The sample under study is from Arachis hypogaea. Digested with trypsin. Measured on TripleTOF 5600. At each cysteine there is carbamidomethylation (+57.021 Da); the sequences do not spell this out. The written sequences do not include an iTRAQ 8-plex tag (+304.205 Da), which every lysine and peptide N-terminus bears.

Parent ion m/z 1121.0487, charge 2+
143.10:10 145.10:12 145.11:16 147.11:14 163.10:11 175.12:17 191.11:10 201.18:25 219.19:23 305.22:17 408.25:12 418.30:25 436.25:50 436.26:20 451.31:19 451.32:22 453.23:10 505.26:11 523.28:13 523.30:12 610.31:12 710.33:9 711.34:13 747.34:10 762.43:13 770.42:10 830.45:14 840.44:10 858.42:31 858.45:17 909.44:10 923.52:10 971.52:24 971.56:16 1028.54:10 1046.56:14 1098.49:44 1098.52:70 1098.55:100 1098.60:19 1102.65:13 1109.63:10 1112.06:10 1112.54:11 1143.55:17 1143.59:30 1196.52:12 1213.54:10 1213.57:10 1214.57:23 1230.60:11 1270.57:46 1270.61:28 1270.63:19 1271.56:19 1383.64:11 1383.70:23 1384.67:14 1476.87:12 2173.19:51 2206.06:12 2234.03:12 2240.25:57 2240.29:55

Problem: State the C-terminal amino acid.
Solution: Arginine (R).

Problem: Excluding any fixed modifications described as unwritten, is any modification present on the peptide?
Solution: Modified: yes (oxidation on M1 and deamidation on N8).

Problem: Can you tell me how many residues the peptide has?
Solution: Its length is 17 residues.

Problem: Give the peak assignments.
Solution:
y1: 175.12
y3: 453.23
y5: 710.33
y9: 1098.52
y10: 1213.54
y11: 1270.57
y12: 1383.64
b2: 523.28
b3: 610.31
b5: 858.42
b6: 971.52
b7: 1028.54
b8: 1143.55
b9: 1230.60
y10-NH3: 1196.52
b9-NH3: 1213.57
precursor-H2O²⁺: 1112.06
precursor-NH3²⁺: 1112.54

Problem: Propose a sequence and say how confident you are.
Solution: M(ox)ASTFIGN(deam)STSIQEMFR (very strong)

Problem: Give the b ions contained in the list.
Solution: b2, b3, b5, b6, b7, b8 and b9.

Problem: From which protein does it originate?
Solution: Tubulin beta chain (Ahy_B09g100240, A0A444XW61), residues 363 to 379 (not unique: other genes encoding it, 4).

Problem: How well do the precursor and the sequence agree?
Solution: A theoretical m/z of 1121.0453 puts the error at +3.0 ppm.